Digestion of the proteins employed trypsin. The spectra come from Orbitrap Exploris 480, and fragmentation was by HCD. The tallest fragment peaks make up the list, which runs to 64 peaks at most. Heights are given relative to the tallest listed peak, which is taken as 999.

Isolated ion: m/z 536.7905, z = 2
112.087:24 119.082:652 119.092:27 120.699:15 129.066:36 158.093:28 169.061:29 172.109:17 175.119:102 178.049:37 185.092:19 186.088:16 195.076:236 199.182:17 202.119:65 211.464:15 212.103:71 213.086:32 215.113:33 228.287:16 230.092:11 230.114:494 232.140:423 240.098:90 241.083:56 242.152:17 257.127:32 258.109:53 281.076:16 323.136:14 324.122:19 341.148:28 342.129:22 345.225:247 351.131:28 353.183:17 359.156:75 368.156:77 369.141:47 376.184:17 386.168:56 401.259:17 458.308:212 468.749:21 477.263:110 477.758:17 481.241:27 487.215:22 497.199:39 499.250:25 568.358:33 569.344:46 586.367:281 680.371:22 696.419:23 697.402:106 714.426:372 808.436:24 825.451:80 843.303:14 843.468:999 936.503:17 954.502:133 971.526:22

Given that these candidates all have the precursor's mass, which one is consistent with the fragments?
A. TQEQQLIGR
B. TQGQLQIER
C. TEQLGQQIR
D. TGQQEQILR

Option A.

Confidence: 0.99
Fragment annotation: imm(R-NH3) at 112.087, y1-NH3 at 158.093, y1 at 175.119, a2 at 202.119, b2-H2O at 212.103, b2-NH3 at 213.086, y2-NH3 at 215.113, b2 at 230.114, y2 at 232.140, int. QE-H2O at 240.098, int. QL at 242.152, int. QQ at 257.127, int. QE at 258.109, b3-H2O at 341.148, b3-NH3 at 342.129, y3 at 345.225, b3 at 359.156, int. QEQ-H2O at 368.156, int. QEQ at 386.168, y4 at 458.308, y8-H2O 2+ at 477.263, y8-NH3 2+ at 477.758, b4 at 487.215, int. EQQL at 499.250, y5-NH3 at 569.344, y5 at 586.367, y6-NH3 at 697.402, y6 at 714.426, y7-H2O at 825.451, y7 at 843.468, y8-NH3 at 954.502, y8 at 971.526